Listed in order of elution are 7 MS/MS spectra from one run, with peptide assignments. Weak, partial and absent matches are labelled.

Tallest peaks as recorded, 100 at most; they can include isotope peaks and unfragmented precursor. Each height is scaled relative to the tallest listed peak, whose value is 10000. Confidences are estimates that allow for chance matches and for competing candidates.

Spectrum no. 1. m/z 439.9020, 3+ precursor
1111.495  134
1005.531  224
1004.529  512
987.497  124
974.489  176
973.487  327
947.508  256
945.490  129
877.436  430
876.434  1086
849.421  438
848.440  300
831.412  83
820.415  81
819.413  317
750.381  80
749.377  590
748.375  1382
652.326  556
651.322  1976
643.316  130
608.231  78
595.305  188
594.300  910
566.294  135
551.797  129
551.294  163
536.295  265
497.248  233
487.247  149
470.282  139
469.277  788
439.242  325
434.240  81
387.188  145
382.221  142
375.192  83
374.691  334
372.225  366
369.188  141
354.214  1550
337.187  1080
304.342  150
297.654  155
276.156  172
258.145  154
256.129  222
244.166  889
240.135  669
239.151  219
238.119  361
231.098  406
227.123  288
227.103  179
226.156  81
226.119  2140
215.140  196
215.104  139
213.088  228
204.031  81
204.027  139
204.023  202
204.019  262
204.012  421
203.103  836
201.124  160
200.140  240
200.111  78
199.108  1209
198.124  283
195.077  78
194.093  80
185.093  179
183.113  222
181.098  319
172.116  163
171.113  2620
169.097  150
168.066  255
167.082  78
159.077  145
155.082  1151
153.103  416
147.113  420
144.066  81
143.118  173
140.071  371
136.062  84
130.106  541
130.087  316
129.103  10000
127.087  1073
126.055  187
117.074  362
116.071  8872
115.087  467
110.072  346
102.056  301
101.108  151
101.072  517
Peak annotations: -
Best candidate: none found

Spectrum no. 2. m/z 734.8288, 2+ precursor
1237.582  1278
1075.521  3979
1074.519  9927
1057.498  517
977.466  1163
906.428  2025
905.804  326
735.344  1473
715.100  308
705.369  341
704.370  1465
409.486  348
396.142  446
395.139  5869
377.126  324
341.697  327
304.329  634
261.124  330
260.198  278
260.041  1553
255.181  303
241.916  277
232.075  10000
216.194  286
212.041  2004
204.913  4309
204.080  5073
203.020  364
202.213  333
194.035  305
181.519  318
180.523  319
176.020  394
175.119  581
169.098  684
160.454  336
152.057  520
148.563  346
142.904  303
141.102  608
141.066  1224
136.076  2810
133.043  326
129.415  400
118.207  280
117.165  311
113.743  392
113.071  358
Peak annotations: -
Best candidate: no peptide assigned

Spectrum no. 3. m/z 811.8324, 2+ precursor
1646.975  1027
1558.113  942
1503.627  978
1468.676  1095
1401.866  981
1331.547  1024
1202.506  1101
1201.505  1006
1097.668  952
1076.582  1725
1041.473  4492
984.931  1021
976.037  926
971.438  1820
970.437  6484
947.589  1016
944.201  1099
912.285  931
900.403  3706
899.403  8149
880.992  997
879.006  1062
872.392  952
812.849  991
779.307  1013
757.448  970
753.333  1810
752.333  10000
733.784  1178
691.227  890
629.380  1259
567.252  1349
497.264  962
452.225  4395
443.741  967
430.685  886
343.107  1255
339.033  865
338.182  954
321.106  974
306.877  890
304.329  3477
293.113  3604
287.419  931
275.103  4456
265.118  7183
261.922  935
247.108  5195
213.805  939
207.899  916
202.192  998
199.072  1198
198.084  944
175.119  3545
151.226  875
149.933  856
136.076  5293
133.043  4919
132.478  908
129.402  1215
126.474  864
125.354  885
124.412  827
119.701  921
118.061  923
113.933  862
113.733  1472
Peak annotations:
* 175.119 = y1
* 338.182 = y2
* 452.225 = y3
* 567.252 = y4
* 752.333 = y6
* 899.403 = y7
* 970.437 = y8
* 1041.473 = y9
* 1201.505 = y10
* 293.113 = b2
* 275.103 = b2-H2O
* 265.118 = a2
* 133.043 = imm(C(cam))
* 136.076 = imm(Y)
* 753.333 = y6 M+1
* 900.403 = y7 M+1
* 971.438 = y8 M+1
* 1202.506 = y10 M+1
Best candidate: EYEC[Carbamidomethyl]AAFGQDNYR
Reliability: 99%
Theoretical neutral mass: 1621.6467 Da
Precursor mass error: +2.2 ppm
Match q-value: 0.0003

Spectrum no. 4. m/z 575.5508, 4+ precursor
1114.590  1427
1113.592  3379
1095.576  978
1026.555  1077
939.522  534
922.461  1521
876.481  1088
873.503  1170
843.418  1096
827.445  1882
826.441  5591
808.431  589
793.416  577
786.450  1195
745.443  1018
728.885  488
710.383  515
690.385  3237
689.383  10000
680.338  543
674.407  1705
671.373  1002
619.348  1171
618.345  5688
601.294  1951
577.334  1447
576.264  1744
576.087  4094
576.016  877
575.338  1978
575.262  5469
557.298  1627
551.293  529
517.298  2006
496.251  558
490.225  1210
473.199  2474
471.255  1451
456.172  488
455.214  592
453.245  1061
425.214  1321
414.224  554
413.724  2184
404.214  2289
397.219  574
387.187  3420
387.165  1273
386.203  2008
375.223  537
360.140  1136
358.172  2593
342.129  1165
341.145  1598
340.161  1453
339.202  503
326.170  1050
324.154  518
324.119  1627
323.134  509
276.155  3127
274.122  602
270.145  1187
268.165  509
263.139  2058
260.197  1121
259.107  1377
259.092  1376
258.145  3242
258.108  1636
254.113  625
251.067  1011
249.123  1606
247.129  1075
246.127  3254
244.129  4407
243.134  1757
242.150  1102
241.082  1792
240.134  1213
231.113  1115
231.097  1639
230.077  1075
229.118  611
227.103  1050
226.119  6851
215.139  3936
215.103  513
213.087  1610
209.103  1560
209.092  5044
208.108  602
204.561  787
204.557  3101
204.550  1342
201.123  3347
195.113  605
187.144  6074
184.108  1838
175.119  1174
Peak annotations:
* 276.155 = y2
* 404.214 = y3
* 517.298 = y4
* 618.345 = y5
* 689.383 = y6
* 826.441 = y7
* 413.724 = y7 2+
* 939.522 = y8
* 1026.555 = y9
* 1113.592 = y10
* 557.298 = y10 2+
* 728.885 = y13 2+
* 244.129 = b2
* 358.172 = b3
* 473.199 = b4
* 601.294 = b5
* 843.418 = b7
* 425.214 = b11 3+
* 258.145 = y2-H2O
* 386.203 = y3-H2O
* 387.187 = y3-NH3
* 671.373 = y6-H2O
* 808.431 = y7-H2O
* 1095.576 = y10-H2O
* 226.119 = b2-H2O
* 227.103 = b2-NH3
* 340.161 = b3-H2O
* 341.145 = b3-NH3
* 456.172 = b4-NH3
* 187.144 = internal TI-CO
* 201.123 = internal IS
* 209.103 = internal HA
* 213.087 = internal ET-H2O
* 215.139 = internal TI
* 230.077 = internal ND
* 231.097 = internal ET
* 241.082 = internal EE-H2O
* 242.150 = internal IQ
* 243.134 = internal LE
* 258.108 = internal QE
* 259.092 = internal EE
* 342.129 = internal EET-H2O
* 360.140 = internal EET
* 471.255 = internal NDKL
* 414.224 = y7 2+ M+1
* 619.348 = y5 M+1
* 690.385 = y6 M+1
* 827.445 = y7 M+1
* 1114.590 = y10 M+1
Best candidate: DKNDKLEETISSLHATIQEK
Reliability: 75%
Not ruled out: anything else, 25%

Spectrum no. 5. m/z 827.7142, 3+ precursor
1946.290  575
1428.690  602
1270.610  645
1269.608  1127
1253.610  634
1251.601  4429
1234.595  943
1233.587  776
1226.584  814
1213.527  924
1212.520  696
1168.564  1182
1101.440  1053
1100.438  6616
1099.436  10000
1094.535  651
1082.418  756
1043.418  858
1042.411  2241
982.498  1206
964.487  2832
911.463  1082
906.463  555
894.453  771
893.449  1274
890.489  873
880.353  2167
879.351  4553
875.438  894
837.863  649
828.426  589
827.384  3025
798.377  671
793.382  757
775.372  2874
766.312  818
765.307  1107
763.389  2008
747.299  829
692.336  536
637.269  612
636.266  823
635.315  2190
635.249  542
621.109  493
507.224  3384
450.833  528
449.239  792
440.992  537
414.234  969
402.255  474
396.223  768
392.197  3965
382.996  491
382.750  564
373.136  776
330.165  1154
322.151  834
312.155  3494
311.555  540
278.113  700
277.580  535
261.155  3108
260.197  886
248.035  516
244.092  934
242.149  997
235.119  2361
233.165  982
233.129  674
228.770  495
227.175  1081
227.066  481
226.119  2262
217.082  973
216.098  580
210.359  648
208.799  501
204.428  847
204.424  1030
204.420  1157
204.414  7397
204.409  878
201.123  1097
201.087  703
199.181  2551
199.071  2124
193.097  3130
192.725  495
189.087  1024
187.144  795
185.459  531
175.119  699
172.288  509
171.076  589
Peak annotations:
* 261.155 = y2
* 392.197 = y3
* 507.224 = y4
* 636.266 = y5
* 765.307 = y6
* 879.351 = y7
* 1042.411 = y8
* 1099.436 = y9
* 1212.520 = y10
* 217.082 = b2
* 330.165 = b3
* 798.377 = b7
* 911.463 = b8
* 982.498 = b9
* 1168.564 = b11
* 1269.608 = b12
* 635.315 = b12 2+
* 747.299 = y6-H2O
* 1082.418 = y9-NH3
* 199.071 = b2-H2O
* 312.155 = b3-H2O
* 893.449 = b8-H2O
* 964.487 = b9-H2O
* 1251.601 = b12-H2O
* 189.087 = a2
* 201.087 = internal AE
* 201.123 = internal SL
* 216.098 = internal NE-CO
* 235.119 = internal PH
* 244.092 = internal NE
* 278.113 = internal YN
* 322.151 = internal PHS
* 373.136 = internal NEE
* 637.269 = y5 M+1
* 766.312 = y6 M+1
* 880.353 = y7 M+1
* 894.453 = b8-H2O M+1
* 1043.418 = y8 M+1
* 1100.438 = y9 M+1
* 1101.440 = y9 M+2
* 1213.527 = y10 M+1
* 1270.610 = b12 M+1
Best candidate: ESLFPHSIAEGTIGYNEEDMNK
Reliability: 75%
Not ruled out: anything else, 25%

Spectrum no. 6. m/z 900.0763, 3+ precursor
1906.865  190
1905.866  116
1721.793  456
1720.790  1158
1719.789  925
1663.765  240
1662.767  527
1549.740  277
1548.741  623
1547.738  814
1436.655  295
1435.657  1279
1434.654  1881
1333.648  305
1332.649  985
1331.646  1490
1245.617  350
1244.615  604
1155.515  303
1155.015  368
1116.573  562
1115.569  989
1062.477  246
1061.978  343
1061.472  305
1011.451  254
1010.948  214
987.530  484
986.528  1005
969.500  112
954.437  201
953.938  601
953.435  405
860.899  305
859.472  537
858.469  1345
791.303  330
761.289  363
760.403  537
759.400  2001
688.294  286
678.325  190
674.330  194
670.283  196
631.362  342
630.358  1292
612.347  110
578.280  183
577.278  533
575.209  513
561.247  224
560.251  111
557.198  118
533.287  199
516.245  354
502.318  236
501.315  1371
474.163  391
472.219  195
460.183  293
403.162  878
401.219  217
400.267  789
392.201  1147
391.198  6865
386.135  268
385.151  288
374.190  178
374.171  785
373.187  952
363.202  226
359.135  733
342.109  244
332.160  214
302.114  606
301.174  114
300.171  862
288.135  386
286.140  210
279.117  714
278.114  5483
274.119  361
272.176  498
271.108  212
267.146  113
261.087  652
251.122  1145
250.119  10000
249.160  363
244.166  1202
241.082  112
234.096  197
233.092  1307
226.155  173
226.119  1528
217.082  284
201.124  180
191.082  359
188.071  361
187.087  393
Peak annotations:
* 244.166 = y2
* 400.267 = y3
* 501.315 = y4
* 630.358 = y5
* 759.400 = y6
* 858.469 = y7
* 986.528 = y8
* 1115.569 = y9
* 1244.615 = y10
* 1331.646 = y11
* 1434.654 = y12
* 1547.738 = y13
* 1662.767 = y14
* 1719.789 = y15
* 1905.866 = y16
* 953.435 = y16 2+
* 1010.948 = y17 2+
* 1061.472 = y18 2+
* 278.114 = b2
* 391.198 = b3
* 577.278 = b4
* 678.325 = b5
* 226.155 = y2-H2O
* 612.347 = y5-H2O
* 969.500 = y8-NH3
* 261.087 = b2-NH3
* 373.187 = b3-H2O
* 374.171 = b3-NH3
* 560.251 = b4-NH3
* 250.119 = a2
* 363.202 = a3
* 217.082 = internal TD
* 272.176 = internal LW-CO
* 274.119 = internal DW-CO
* 286.140 = internal GDL
* 288.135 = internal WT
* 300.171 = internal LW
* 302.114 = internal DW
* 359.135 = internal DWG
* 385.151 = internal WTD-H2O
* 401.219 = internal LWT
* 403.162 = internal WTD
* 460.183 = internal TDWG
* 472.219 = internal WGDL
* 474.163 = internal DWGD
* 516.245 = internal LWTD
* 251.122 = a2 M+1
* 279.117 = b2 M+1
* 301.174 = internal LW M+1
* 374.190 = b3-H2O M+1
* 392.201 = b3 M+1
* 502.318 = y4 M+1
* 578.280 = b4 M+1
* 631.362 = y5 M+1
* 760.403 = y6 M+1
* 859.472 = y7 M+1
* 953.938 = y16 2+ M+1
* 954.437 = y16 2+ M+2
* 987.530 = y8 M+1
* 1011.451 = y17 2+ M+1
* 1061.978 = y18 2+ M+1
* 1062.477 = y18 2+ M+2
* 1116.573 = y9 M+1
* 1245.617 = y10 M+1
* 1332.649 = y11 M+1
* 1333.648 = y11 M+2
* 1435.657 = y12 M+1
* 1436.655 = y12 M+2
* 1548.741 = y13 M+1
* 1549.740 = y13 M+2
* 1663.765 = y14 M+1
* 1720.790 = y15 M+1
* 1721.793 = y15 M+2
* 1906.865 = y16 M+1
Best candidate: NYLWTDWGDLCSEEQVEETRPK
Reliability: 99%
Theoretical neutral mass: 2697.2017 Da
Precursor mass error: +2.0 ppm
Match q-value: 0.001

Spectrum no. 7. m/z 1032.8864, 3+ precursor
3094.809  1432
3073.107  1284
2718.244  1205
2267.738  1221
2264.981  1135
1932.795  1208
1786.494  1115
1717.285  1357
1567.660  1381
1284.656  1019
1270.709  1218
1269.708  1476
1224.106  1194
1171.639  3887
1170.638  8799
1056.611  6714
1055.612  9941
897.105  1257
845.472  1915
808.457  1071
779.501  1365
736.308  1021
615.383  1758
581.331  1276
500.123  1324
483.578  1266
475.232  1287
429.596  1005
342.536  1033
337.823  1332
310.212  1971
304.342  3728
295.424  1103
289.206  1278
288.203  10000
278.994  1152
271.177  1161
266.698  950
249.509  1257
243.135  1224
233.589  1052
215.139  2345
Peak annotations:
* 288.203 = y2
* 615.383 = y5
* 845.472 = y7
* 1055.612 = y9
* 1170.638 = y10
* 1269.708 = y11
* 243.135 = b2
* 271.177 = y2-NH3
* 215.139 = a2
* 310.212 = internal IPV
* 289.206 = y2 M+1
* 1056.611 = y9 M+1
* 1171.639 = y10 M+1
* 1270.709 = y11 M+1
Best candidate: EIPVISVVAIMGTTEESAVDPLTEVLN[Deamidated]IR
Reliability: 90%
Theoretical neutral mass: 3095.6312 Da
Precursor mass error: +2.0 ppm
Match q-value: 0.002

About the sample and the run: Enzymatic digestion was performed using trypsin. The experiment used Q Exactive as its mass spectrometer.